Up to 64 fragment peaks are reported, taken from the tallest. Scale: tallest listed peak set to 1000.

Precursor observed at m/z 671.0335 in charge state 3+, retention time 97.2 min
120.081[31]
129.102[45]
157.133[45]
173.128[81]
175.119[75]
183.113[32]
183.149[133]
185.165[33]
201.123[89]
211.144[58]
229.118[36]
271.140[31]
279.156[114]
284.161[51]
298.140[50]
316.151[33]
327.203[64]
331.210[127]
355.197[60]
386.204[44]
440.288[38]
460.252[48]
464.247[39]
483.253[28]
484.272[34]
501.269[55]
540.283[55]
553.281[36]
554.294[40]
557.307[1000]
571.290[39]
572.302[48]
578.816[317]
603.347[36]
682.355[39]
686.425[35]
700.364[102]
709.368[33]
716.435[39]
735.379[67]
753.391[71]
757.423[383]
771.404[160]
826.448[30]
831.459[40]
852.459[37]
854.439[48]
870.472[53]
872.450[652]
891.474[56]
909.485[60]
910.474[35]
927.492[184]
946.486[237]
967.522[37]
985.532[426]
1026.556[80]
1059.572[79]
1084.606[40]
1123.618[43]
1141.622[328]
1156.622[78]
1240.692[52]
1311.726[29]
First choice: VTTAGAAQAVGVLDSLPEGVR, confident
Modified residues: none | Molecular formula: C86H147N25O30 | Share of listed intensity explained: 78% | Bond coverage: 14 of 20 | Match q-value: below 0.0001 | Source protein: Diaminopimelate epimerase (dapF, P9WP19) | Measured neutral mass: 2010.079 Da | Residues the ladder does not order: V1-T2, T3-A6, S15-L16, G19-V20
Explained peaks:
120.081[31] (?)
129.102[45] (?)
157.133[45] (?)
173.128[81] (a2)
175.119[75] (y1)
183.113[32] (b2-H2O)
183.149[133] (LP-CO internal)
185.165[33] (?)
201.123[89] (b2)
211.144[58] (LP internal)
229.118[36] (LD internal)
271.140[31] (AAQ internal)
279.156[114] (y5^2)
284.161[51] (b3-H2O)
298.140[50] (LDS-H2O internal)
316.151[33] (LDS internal)
327.203[64] (AVGV internal)
331.210[127] (y3)
355.197[60] (b4-H2O)
386.204[44] (?)
440.288[38] (?)
460.252[48] (y4)
464.247[39] (?)
483.253[28] (b6-H2O)
484.272[34] (?)
501.269[55] (b6)
540.283[55] (y5-NH3)
553.281[36] (?)
554.294[40] (b7-H2O)
557.307[1000] (y5)
571.290[39] (?)
572.302[48] (b7)
578.816[317] (?)
603.347[36] (?)
682.355[39] (b8-H2O)
686.425[35] (?)
700.364[102] (b8)
709.368[33] (?)
716.435[39] (?)
735.379[67] (?)
753.391[71] (b9-H2O)
757.423[383] (y7)
771.404[160] (b9)
826.448[30] (?)
831.459[40] (?)
852.459[37] (b10-H2O)
854.439[48] (y8-H2O)
870.472[53] (b10)
872.450[652] (y8)
891.474[56] (?)
909.485[60] (b11-H2O)
910.474[35] (b11-NH3)
927.492[184] (b11)
946.486[237] (?)
967.522[37] (y9-H2O)
985.532[426] (y9)
1026.556[80] (b12)
1059.572[79] (?)
1084.606[40] (y10)
1123.618[43] (y11-H2O)
1141.622[328] (y11)
1156.622[78] (?)
1240.692[52] (y12)
1311.726[29] (y13)

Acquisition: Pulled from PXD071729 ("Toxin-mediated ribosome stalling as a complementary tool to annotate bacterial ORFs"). Origin (species): Mycobacterium tuberculosis H37Rv. Proteins were digested with trypsin. Spectra were acquired on Orbitrap Eclipse.